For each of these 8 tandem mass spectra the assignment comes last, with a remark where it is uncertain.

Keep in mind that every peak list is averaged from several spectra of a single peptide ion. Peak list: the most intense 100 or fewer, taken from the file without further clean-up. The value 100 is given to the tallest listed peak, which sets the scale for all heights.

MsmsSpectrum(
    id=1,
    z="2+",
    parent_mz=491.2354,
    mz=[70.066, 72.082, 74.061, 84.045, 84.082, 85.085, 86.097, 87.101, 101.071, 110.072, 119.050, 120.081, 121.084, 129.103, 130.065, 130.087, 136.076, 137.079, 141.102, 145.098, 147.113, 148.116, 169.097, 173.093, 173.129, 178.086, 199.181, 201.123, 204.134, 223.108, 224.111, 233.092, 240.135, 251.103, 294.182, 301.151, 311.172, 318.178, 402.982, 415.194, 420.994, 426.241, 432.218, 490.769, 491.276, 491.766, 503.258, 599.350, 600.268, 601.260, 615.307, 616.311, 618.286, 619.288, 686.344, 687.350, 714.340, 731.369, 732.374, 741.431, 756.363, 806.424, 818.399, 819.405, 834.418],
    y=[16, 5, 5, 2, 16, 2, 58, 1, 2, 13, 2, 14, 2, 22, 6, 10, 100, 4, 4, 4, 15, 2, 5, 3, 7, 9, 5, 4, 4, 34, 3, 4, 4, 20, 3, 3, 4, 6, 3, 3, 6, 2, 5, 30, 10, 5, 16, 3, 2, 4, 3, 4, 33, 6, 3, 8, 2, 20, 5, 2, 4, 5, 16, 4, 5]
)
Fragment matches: y1+ +K = 147.113, y2+ +G = 204.134, y3+ +N = 318.178, y4+ +N = 432.218, y5+ +A = 503.258, y6+ +D = 618.286, y7+ +I = 731.369, y8+ +S = 818.399, b2+ +YS = 251.103, y1-H2O+ = 129.103, y1-NH3+ = 130.087, y3-NH3+ = 301.151, y4-NH3+ = 415.194, y6-H2O+ = 600.268, y6-NH3+ = 601.260, y7-NH3+ = 714.340, b2-H2O+ = 233.092, a2+ = 223.108, internal SI-CO = 173.129, internal SI = 201.123, imm(K-NH3) = 84.082, imm(L/I) = 86.097, imm(Y) = 136.076, imm(K-NH3) M+1 = 85.085, imm(L/I) M+1 = 87.101, imm(Y) M+1 = 137.079, y1+ M+1 = 148.116, a2+ M+1 = 224.111, y6+ M+1 = 619.288, y7+ M+1 = 732.374, y8+ M+1 = 819.405
Likeliest peptide: YSIDANNGK
Confidence: confident
Formula: C41H64N12O16; Share of listed intensity explained: 68%; Bonds covered: 8 of 8

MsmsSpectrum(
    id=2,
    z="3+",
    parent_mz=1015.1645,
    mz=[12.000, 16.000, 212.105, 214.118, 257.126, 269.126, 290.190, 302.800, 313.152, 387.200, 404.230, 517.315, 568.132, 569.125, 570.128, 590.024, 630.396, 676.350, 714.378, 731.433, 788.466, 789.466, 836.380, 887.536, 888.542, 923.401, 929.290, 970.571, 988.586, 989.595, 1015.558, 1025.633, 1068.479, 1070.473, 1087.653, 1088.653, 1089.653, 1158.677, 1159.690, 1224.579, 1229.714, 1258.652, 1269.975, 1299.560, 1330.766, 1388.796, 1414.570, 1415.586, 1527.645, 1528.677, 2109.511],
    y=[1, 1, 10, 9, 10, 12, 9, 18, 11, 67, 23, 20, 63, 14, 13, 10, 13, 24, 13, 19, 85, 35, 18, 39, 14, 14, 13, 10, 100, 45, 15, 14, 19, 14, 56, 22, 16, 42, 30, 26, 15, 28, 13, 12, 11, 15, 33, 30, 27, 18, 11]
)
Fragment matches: y4+ = 404.230, y5+ +I = 517.315, y6+ +L = 630.396, y7+ +T = 731.433, y8+ +G = 788.466, y9+ +V = 887.536, y10+ +T = 988.586, y11+ +V = 1087.653, y12+ +A = 1158.677, y13+ +A = 1229.714, y14+ +T = 1330.766, b5+ = 676.350, b6+ +C[+57.0215] = 836.380, b7+ +S = 923.401, b8+ +F = 1070.473, b10+ +ND = 1299.560, b11+ +D = 1414.570, b12+ +I = 1527.645, y4-NH3+ = 387.200, y10-H2O+ = 970.571, y8+ M+1 = 789.466, y9+ M+1 = 888.542, y10+ M+1 = 989.595, y11+ M+1 = 1088.653, y11+ M+2 = 1089.653, y12+ M+1 = 1159.690, b11+ M+1 = 1415.586
Likeliest peptide: YRNEIC[+57.0215]SFNDDIQ[+0.9840]GTAAVTVGTLIAASR
Confidence: probable
Formula: C129H207N37O46S; Share of listed intensity explained: 69%; Bonds covered: 18 of 27

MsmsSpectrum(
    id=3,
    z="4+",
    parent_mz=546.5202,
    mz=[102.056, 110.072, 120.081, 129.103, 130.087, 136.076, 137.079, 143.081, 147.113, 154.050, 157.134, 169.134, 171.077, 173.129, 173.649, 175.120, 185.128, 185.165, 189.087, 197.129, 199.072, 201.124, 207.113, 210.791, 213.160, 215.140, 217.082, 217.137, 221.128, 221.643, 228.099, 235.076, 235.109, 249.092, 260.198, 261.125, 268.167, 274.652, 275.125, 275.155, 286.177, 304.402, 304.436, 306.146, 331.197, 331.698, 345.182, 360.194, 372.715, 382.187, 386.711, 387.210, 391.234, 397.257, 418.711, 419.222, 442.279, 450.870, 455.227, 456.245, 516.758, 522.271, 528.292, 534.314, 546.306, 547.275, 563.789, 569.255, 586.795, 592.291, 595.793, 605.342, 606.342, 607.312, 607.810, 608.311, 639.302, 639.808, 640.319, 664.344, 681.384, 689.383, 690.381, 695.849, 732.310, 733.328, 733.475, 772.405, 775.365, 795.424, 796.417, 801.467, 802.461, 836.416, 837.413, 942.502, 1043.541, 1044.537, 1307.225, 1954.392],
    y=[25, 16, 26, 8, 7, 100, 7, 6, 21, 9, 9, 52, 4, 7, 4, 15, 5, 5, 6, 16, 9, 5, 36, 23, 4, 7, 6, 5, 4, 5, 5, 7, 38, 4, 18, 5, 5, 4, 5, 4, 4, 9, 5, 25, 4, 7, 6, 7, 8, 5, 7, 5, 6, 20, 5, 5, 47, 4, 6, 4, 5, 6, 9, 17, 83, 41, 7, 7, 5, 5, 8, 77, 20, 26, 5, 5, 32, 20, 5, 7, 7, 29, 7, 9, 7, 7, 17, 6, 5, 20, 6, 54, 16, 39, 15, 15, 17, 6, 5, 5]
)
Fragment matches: y1+ +K = 147.113, y2+ +L = 260.198, y3+ +H = 397.257, y4+ +H = 534.314, y5+ +F = 681.384, y6+ +N = 795.424, y7+ +F = 942.502, y8+ +T = 1043.541, y8++ = 522.271, y9++ +M[+15.9949] = 595.793, y10++ +S = 639.302, y11++ +L = 695.849, b2+ +YA = 235.109, b3+ +A = 306.146, b4+ +L = 419.222, y1-H2O+ = 129.103, y1-NH3+ = 130.087, y9-CH4SO++ = 563.789, y9-H2O++ = 586.795, y10-CH4SO++ = 607.312, b8-H2O+ = 775.365, a2+ = 207.113, a4+ = 391.234, internal ALT-H2O = 268.167, internal ALT = 286.177, imm(E) = 102.056, imm(H) = 110.072, imm(F) = 120.081, imm(Y) = 136.076, imm(Y) M+1 = 137.079, y10-CH4SO++ M+1 = 607.810, y10-CH4SO++ M+2 = 608.311, y10++ M+1 = 639.808, y10++ M+2 = 640.319, y6+ M+1 = 796.417, y8+ M+1 = 1044.537
Likeliest peptide: YAALTGSELSM[+15.9949]TFNFHHLK
Confidence: confident
Formula: C99H147N25O29S; Share of listed intensity explained: 41%; Bonds covered: 14 of 18

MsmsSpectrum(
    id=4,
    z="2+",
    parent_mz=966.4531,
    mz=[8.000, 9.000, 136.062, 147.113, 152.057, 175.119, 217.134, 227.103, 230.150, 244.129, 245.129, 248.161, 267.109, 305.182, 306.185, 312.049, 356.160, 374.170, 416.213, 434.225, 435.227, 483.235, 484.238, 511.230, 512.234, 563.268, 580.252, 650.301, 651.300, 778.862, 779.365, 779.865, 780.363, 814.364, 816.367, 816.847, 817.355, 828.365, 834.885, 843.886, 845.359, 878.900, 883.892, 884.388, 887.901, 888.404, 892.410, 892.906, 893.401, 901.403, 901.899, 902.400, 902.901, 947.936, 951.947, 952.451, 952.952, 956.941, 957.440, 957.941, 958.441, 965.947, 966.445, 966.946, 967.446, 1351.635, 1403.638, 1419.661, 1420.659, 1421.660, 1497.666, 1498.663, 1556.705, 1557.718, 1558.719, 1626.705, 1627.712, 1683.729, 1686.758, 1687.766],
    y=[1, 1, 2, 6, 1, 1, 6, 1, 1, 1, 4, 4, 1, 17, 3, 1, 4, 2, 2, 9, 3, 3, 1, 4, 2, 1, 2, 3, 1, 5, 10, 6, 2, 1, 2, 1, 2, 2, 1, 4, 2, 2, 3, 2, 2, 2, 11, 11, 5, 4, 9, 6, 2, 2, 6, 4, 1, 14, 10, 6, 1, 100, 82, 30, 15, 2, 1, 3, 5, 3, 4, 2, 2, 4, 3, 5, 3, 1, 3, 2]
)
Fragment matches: y1+ +K = 147.113, y2+ +T = 248.161, y3+ +G = 305.182, y4+ +E = 434.225, y5+ +E = 563.268, y6+ +S = 650.301, b2+ +FP = 245.129, b3+ +E = 374.170, b4+ +H = 511.230, b15++ = 814.364, y2-H2O+ = 230.150, y4-H2O+ = 416.213, b3-H2O+ = 356.160, b13-H2O+ = 1351.635, a2+ = 217.134, a4+ = 483.235, precursor++ = 966.445, y3+ M+1 = 306.185, y4+ M+1 = 435.227, a4+ M+1 = 484.238, b4+ M+1 = 512.234, y6+ M+1 = 651.300, precursor++ M+1 = 966.946, precursor++ M+2 = 967.446
Likeliest peptide: FPEHCGIGIKPCSEEGTK
Confidence: confident
Formula: C83H130N22O27S2; Share of listed intensity explained: 42%; Bonds covered: 9 of 17

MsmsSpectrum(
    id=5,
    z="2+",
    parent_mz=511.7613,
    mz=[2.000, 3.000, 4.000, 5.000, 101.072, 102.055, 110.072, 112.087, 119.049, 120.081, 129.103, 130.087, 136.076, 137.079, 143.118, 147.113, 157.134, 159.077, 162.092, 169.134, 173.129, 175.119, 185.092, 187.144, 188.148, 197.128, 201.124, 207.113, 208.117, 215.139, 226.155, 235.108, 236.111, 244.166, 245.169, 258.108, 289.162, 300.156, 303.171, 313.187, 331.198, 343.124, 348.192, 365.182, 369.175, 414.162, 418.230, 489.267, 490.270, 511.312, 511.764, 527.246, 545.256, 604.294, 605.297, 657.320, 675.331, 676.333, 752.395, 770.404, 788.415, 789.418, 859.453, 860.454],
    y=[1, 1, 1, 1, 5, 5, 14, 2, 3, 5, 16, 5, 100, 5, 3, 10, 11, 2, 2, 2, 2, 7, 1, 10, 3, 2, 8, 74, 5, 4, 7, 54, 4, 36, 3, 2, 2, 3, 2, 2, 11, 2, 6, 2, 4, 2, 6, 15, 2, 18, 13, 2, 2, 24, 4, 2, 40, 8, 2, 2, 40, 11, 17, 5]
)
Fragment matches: y1+ +K = 147.113, y2+ +P = 244.166, y3+ +S = 331.198, y4+ +S = 418.230, y5+ +A = 489.267, y6+ +D = 604.294, y7+ +A = 675.331, y8+ +L = 788.415, y9+ +A = 859.453, b2+ +YA = 235.108, b3+ +L = 348.192, y1-H2O+ = 129.103, y1-NH3+ = 130.087, y2-H2O+ = 226.155, y3-H2O+ = 313.187, y7-H2O+ = 657.320, y8-H2O+ = 770.404, a2+ = 207.113, precursor++ = 511.764, internal AS = 159.077, internal SP = 185.092, internal ADA = 258.108, internal LAD = 300.156, imm(Y) = 136.076, imm(Y) M+1 = 137.079, a2+ M+1 = 208.117, b2+ M+1 = 236.111, y2+ M+1 = 245.169, y5+ M+1 = 490.270, y6+ M+1 = 605.297, y7+ M+1 = 676.333, y8+ M+1 = 789.418, y9+ M+1 = 860.454
Likeliest peptide: YALADASSPK
Confidence: confident
Formula: C45H71N11O16; Share of listed intensity explained: 81%; Bonds covered: 9 of 9

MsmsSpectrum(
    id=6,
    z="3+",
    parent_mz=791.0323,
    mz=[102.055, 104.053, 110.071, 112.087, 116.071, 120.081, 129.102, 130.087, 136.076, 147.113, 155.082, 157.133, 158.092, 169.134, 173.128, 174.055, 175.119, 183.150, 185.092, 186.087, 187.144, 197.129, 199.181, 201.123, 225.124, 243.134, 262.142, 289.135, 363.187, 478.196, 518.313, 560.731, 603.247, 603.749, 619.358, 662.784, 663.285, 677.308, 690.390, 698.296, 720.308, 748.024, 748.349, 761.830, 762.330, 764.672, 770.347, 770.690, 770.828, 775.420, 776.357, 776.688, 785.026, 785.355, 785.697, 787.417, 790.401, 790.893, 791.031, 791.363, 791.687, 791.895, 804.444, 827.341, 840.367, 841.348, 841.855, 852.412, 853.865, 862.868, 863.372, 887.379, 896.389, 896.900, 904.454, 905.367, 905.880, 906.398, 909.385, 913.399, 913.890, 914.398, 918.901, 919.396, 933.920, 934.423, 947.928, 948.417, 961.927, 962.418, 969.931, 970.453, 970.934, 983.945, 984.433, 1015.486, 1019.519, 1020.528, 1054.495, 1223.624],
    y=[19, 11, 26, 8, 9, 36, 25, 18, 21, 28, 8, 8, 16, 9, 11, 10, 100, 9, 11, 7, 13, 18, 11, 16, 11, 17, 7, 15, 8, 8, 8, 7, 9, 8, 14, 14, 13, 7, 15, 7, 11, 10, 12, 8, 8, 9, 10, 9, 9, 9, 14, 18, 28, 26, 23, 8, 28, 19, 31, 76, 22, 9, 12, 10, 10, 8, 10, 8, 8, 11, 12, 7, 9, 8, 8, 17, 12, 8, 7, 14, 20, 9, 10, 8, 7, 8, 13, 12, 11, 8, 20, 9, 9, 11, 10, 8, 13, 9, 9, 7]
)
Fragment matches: y1+ +R = 175.119, y4+ +LVM = 518.313, y5+ +T = 619.358, y6+ +A = 690.390, y7+ +N = 804.444, y10+ +GGT = 1019.519, y12+ +GF = 1223.624, y1-NH3+ = 158.092, y2-NH3+ = 289.135, y7-NH3+ = 787.417, precursor-H2O+++ = 785.026, precursor+++ = 791.031, imm(M) = 104.053, imm(R-NH3) = 112.087, imm(F) = 120.081, precursor-H2O+++ M+1 = 785.355, precursor-H2O+++ M+2 = 785.697, precursor+++ M+1 = 791.363, precursor+++ M+2 = 791.687, y10+ M+1 = 1020.528
Likeliest peptide: ELTTVMSNSFGFGGTNATLVMR + a potassium ion in place of a proton (+37.956 Da) (site open)
Confidence: probable

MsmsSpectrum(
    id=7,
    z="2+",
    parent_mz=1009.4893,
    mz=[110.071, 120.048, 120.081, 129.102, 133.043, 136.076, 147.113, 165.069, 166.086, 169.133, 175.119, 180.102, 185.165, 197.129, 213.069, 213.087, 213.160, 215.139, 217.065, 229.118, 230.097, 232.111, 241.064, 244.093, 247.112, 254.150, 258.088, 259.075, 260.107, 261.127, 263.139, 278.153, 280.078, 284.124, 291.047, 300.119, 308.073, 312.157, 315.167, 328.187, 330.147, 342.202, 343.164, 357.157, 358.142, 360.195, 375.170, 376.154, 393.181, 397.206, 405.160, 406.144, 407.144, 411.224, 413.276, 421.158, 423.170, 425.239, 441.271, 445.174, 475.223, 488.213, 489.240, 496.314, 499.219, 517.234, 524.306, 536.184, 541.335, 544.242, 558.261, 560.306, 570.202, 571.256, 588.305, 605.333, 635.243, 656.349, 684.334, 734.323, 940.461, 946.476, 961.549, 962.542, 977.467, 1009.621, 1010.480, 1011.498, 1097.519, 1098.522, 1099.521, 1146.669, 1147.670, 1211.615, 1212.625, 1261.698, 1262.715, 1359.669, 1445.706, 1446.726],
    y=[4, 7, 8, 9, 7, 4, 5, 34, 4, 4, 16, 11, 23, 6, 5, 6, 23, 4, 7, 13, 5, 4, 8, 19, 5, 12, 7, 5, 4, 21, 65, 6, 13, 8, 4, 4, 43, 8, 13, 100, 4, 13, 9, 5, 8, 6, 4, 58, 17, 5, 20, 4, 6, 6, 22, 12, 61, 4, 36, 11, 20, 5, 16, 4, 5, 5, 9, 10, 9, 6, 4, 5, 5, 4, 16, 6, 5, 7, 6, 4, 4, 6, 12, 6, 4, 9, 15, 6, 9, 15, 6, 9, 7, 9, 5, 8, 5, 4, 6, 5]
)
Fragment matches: y1+ +R = 175.119, y10+ = 1097.519, y13+ +SF[+0.9840]I = 1445.706, y3-NH3+ = 360.195, y4-NH3+ = 489.240, b3-H2O+ = 254.150, imm(F) = 120.081, y13+ M+1 = 1446.726
Likeliest peptide: ASLATESF[+0.9840]ISAASFQETTR
Confidence: possible

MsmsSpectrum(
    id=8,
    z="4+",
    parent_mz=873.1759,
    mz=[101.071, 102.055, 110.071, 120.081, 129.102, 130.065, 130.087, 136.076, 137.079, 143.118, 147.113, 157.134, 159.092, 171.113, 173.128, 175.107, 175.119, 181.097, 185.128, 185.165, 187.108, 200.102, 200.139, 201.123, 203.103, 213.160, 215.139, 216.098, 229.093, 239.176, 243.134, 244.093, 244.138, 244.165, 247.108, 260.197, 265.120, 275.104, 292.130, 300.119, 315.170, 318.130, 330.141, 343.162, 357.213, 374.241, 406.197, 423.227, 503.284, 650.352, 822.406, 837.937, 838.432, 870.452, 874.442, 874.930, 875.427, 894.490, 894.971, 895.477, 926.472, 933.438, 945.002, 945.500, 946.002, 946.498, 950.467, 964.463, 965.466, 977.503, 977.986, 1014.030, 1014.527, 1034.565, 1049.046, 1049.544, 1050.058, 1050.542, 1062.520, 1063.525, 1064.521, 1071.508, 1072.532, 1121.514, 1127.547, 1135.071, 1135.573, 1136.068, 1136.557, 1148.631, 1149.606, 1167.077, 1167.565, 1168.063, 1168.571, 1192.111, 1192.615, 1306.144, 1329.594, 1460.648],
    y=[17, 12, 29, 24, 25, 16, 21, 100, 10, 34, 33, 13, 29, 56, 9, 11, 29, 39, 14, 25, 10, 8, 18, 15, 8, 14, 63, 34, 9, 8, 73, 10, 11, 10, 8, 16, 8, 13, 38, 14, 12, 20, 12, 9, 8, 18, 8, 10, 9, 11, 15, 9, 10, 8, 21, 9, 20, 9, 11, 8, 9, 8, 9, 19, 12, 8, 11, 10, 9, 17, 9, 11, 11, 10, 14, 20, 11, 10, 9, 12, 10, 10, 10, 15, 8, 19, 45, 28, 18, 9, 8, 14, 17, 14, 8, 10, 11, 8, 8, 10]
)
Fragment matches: y1+ +K = 147.113, y2+ +L = 260.197, y3+ +N = 374.241, y4+ +E = 503.284, y5+ +F = 650.352, y7+ +GD = 822.406, y8+ +Q = 950.467, y11+ +DTY = 1329.594, y12+ +M = 1460.648, y1-H2O+ = 129.102, y1-NH3+ = 130.087, y3-NH3+ = 357.213, y8-NH3+ = 933.438, b19-NH3++ = 1072.532, internal VTN = 315.170, imm(Q) = 101.071, imm(E) = 102.055, imm(H) = 110.071, imm(F) = 120.081, imm(Y) = 136.076, imm(Y) M+1 = 137.079
Likeliest peptide: FLHLQPMVAIVTNIEADHMDTYQGDFENLK
Confidence: probable
Formula: C156H237N39O48S2; Share of listed intensity explained: 24%; Bonds covered: 9 of 29

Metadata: Sample origin: Escherichia coli. Ions fragmented via HCD.